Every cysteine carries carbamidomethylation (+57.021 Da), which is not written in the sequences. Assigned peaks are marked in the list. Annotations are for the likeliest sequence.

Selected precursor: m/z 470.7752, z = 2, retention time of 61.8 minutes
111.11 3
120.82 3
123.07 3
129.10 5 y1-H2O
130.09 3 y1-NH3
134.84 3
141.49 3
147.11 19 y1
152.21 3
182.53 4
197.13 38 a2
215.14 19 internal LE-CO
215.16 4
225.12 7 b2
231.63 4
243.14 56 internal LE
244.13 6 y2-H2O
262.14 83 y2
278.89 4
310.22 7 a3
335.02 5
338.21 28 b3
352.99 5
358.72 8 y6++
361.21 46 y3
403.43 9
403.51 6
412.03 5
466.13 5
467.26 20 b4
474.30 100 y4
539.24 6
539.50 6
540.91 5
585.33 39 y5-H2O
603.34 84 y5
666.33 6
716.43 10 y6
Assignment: [Gln->pyro-Glu]-QLLELVDK
P(correct): 99%
Modifications: cyclisation to pyroglutamate on the N-terminus
Molecular formula: C43H73N9O14
Precursor error: +8.7 ppm
Explained intensity: 86%
Backbone bonds with an ion: 6 of 7
Protein: Leucine-rich repeat-containing protein 36 (LRRC36, Q1X8D7)
Position in protein: 531-538
Precursor neutral mass: 939.536 Da
Residues the ladder does not order: Q1-L2

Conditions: Sample organism: Homo sapiens. Enzyme: trypsin. The method of fragmentation was HCD.